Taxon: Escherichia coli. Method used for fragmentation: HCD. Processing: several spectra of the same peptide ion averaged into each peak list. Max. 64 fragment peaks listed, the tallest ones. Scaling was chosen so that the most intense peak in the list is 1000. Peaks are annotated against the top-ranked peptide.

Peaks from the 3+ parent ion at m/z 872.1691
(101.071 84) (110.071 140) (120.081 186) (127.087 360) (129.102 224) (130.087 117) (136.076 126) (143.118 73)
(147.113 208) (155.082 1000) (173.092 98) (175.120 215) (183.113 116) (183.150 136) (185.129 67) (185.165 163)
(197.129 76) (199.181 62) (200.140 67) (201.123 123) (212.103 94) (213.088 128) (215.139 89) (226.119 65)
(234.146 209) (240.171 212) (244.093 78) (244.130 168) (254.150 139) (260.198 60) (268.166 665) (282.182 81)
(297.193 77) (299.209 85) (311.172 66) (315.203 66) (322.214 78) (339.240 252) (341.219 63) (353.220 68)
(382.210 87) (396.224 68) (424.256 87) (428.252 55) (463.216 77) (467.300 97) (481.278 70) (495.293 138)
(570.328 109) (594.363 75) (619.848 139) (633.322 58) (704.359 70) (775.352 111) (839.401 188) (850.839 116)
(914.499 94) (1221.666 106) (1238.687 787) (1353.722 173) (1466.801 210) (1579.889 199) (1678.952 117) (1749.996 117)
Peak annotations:
  147.11 y1
  234.15 y2
  463.22 y4
  633.32 y6
  704.36 y7
  914.50 y9
  1238.69 y12
  619.85 y12 2+
  1353.72 y13
  1466.80 y14
  1579.89 y15
  1678.95 y16
  1750.00 y17
  155.08 b2
  268.17 b3
  424.26 b5
  495.29 b6
  594.36 b7
  129.10 y1-H2O
  130.09 y1-NH3
  1221.67 y12-NH3
  127.09 a2
  240.17 a3
  467.30 a6
  173.09 internal-TA
  183.11 internal-VT-H2O
  185.13 internal-IA
  201.12 internal-VT
  213.09 internal-DP
  226.12 internal-TAA-H2O
  244.13 internal-TAA
  282.18 internal-PIA
  341.22 internal-LVGA
Possible identities:
1. GPLVGAVVTAAVILDPARPIAGLNDSK (0.99)
Calculated mass: 2613.4854 Da; Explained intensity: 66%; Bonds covered: 17 of 26; Protein match: Ribonuclease HII (rnhB, P10442); Taxon: Escherichia coli